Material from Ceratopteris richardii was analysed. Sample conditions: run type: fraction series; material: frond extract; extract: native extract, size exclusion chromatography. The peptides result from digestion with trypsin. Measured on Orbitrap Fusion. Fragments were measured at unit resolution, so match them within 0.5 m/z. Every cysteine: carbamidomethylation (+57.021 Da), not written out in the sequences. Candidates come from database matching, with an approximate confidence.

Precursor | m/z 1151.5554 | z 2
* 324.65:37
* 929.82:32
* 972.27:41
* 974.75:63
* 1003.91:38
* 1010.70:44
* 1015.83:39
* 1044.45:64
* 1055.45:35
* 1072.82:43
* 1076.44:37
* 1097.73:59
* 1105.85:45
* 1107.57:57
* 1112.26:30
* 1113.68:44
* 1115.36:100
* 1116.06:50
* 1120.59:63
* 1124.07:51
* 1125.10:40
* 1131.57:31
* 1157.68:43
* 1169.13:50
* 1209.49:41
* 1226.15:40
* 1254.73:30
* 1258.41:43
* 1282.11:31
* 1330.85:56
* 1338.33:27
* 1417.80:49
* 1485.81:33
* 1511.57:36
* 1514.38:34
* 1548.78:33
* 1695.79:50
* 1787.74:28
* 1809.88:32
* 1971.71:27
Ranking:
1. LGINPIMM[Oxidation]SAGELESGNAGEPAK, very low
2. LGINPIM[Oxidation]MSAGELESGNAGEPAK, very low
Ions assigned (best match):
1044.45,b10
1258.41,y13